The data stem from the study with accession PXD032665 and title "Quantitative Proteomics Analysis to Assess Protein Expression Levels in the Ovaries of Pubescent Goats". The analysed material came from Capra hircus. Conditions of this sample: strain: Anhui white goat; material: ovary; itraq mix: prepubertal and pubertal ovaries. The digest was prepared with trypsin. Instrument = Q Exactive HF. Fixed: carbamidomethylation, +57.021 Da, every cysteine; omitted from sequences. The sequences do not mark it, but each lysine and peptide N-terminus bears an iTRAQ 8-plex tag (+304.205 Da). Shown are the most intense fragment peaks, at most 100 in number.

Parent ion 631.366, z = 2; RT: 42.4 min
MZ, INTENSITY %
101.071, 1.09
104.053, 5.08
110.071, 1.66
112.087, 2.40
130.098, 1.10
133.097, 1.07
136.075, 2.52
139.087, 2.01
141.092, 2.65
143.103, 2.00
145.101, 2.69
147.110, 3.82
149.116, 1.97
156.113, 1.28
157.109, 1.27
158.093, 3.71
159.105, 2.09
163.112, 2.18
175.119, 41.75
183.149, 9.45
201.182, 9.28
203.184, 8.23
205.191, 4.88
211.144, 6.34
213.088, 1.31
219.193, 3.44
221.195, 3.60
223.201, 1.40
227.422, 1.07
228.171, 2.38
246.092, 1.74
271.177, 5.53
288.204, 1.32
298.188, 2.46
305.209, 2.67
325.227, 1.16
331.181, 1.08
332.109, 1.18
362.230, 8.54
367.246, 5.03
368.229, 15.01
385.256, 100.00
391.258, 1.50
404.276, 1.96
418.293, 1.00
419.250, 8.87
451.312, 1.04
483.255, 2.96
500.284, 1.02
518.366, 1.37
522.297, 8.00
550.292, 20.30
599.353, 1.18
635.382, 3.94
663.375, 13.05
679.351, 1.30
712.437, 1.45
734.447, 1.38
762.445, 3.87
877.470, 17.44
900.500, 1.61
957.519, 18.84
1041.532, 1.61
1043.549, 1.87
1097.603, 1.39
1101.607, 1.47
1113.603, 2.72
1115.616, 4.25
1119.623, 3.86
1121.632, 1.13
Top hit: GGMIVDPLR (0.99)
Formula: C48[13C]7H96N15[15N]O15S | Matched intensity: 71% | Cleavages seen: 8 of 8 | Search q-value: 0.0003 | Measured neutral mass: 1260.717 Da
Assigned peaks: 104.053 immonium M | 112.087 immonium R-NH3 | 157.109 y(1)-H2O | 158.093 y(1)-NH3 | 175.119 y(1) | 183.149 internal PL-CO | 211.144 internal PL | 213.088 internal DP | 271.177 y(2)-NH3 | 288.204 y(2) | 362.230 b(1) | 367.246 y(3)-H2O | 368.229 y(3)-NH3 | 385.256 y(3) | 391.258 a(2) | 419.250 b(2) | 483.255 y(4)-NH3 | 500.284 y(4) | 522.297 a(3) | 550.292 b(3) | 599.353 y(5) | 635.382 a(4) | 663.375 b(4) | 712.437 y(6) | 762.445 b(5) | 877.470 b(6) | 900.500 y(8)